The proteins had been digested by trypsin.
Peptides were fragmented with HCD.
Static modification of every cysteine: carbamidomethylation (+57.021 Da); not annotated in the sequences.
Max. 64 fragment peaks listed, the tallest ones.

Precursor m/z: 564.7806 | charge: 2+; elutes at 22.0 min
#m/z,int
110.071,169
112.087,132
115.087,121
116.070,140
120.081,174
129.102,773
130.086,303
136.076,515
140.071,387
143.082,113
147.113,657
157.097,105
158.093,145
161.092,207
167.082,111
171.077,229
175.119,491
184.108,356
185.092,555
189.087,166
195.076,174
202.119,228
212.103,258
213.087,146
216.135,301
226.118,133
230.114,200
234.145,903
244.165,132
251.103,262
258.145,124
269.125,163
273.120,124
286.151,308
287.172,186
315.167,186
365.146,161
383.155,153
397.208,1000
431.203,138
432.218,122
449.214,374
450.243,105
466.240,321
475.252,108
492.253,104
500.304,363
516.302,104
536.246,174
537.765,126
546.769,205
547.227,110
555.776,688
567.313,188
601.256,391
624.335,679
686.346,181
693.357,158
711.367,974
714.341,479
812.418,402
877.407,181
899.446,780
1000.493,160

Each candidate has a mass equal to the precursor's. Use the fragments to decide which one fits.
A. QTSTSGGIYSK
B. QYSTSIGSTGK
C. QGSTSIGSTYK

A fits best. The number of matched b and y ions is 10 for A, 2 for B and 3 for C.

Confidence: 99%
Fragment matches: 147.113 -> y1 | 234.145 -> y2 | 397.208 -> y3 | 567.313 -> y5 | 624.335 -> y6 | 711.367 -> y7 | 812.418 -> y8 | 899.446 -> y9 | 1000.493 -> y10 | 230.114 -> b2 | 129.102 -> y1-H2O | 130.086 -> y1-NH3 | 216.135 -> y2-H2O | 693.357 -> y7-H2O | 212.103 -> b2-H2O | 213.087 -> b2-NH3 | 601.256 -> b7-H2O | 714.341 -> b8-H2O | 877.407 -> b9-H2O | 202.119 -> a2 | 555.776 -> p-H2O++ | 161.092 -> internal-TS-CO | 171.077 -> internal-TS-H2O | 189.087 -> internal-TS | 251.103 -> internal-YS | 315.167 -> internal-SGGI | 136.076 -> immonium Y